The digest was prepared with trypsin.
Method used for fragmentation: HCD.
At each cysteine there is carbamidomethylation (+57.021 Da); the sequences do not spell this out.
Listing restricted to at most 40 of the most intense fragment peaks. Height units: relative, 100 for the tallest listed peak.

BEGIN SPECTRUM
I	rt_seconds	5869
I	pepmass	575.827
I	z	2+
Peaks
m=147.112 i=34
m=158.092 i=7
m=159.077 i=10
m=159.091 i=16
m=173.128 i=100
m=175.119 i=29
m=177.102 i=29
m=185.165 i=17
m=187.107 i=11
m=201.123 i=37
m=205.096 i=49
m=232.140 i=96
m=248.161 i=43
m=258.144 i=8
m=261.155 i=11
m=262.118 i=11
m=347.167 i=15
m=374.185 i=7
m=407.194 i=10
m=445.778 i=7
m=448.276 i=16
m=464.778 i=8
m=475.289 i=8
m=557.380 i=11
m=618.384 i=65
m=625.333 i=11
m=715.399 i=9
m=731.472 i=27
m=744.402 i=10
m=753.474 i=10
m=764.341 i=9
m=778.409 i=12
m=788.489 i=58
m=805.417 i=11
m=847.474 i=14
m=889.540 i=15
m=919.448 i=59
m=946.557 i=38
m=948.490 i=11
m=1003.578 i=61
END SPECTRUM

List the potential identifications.
FGGTGLGLSITK - very high

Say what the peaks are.
y1 (147.112); int GT (159.077); int LS-CO (173.128); a2 (177.102); int LS (201.123); b2 (205.096); y2 (248.161); int GLS (258.144); b3 (262.118); y4 (448.276); y10-H2O++ (464.778); y6 (618.384); y7 (731.472); y8 (788.489); y9 (889.540); y10 (946.557); y11 (1003.578)